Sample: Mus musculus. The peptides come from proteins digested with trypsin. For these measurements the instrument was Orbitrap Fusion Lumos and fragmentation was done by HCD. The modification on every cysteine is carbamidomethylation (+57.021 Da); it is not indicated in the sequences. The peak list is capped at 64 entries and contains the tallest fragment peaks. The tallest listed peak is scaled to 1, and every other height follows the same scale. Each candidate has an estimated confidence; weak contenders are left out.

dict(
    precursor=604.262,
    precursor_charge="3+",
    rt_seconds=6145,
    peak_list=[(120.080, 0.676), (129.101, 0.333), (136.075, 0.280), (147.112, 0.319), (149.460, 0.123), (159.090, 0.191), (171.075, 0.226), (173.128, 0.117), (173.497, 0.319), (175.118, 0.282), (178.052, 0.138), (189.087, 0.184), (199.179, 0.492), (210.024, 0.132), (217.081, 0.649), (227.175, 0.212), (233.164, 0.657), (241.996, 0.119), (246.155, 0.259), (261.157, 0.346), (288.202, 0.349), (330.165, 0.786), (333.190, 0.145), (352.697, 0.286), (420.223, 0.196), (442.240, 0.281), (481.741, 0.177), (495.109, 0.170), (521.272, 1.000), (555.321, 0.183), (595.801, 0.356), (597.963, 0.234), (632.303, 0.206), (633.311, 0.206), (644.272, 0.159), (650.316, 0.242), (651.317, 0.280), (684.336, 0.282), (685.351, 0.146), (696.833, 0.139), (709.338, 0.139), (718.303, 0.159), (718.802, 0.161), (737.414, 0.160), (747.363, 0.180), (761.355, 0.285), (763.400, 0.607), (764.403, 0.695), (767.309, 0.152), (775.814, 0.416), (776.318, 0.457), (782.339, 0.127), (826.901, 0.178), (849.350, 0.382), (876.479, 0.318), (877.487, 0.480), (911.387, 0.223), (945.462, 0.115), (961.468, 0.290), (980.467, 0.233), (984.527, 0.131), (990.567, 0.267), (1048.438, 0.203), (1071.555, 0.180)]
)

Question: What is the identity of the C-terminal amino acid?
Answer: Lysine (K).

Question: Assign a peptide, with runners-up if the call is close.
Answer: LFDMQQHECAMSWK, 0.99

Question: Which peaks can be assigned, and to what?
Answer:
ion	m/z
y1	147.112
y2	333.190
y3	420.223
y6	782.339
y7	911.387
y8	1048.438
y11 2+	718.303
y12 2+	775.814
y13 2+	849.350
b2	261.157
y1-H2O	129.101
y10-NH3 2+	644.272
y12-NH3 2+	767.309
a2	233.164
imm. F	120.080
imm. W	159.090
y11 2+ isotope	718.802
y12 2+ isotope	776.318
Likely co-fragmented peptide: TDLLLEPYNK, 2+, precursor 603.32. Ions: b2 217.081, b3 330.165, y4 521.272, y5 650.316, y6 763.400, y7 876.479